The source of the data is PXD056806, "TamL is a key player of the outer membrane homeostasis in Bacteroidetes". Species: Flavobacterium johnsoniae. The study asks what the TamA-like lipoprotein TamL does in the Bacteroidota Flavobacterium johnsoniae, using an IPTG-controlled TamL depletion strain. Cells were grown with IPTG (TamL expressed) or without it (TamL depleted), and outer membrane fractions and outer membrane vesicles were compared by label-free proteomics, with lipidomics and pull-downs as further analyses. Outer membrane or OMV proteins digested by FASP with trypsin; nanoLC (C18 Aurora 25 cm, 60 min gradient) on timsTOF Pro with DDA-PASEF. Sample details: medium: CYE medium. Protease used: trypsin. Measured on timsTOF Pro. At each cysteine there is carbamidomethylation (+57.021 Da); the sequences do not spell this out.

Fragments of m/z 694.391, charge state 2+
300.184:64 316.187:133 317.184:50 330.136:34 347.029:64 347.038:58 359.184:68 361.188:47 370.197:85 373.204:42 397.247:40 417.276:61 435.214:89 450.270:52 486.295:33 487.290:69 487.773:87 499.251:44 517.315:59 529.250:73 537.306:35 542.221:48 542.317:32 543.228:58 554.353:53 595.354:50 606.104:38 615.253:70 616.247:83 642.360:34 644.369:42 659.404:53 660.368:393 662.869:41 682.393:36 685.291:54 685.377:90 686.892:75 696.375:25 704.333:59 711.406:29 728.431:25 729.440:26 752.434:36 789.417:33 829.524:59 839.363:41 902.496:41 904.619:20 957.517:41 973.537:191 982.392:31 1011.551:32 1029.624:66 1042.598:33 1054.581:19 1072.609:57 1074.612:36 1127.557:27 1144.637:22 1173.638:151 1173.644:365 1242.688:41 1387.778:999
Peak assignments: 316.187 b3; 397.247 b4-H2O; 435.214 y4; 486.295 b5; 642.360 y6-H2O; 660.368 y6; 685.377 prec-H2O++; 728.431 b7; 789.417 y7; 902.496 y8; 973.537 y9; 1054.581 y10-H2O; 1072.609 y10; 1173.644 y11; 1387.778 prec
ID: TITVALEPKSNSK (0.70); alternatively TLTVALEPKSNSK (0.25)
The I/L forms fit the peaks equally well.
Measured neutral mass: 1386.767 Da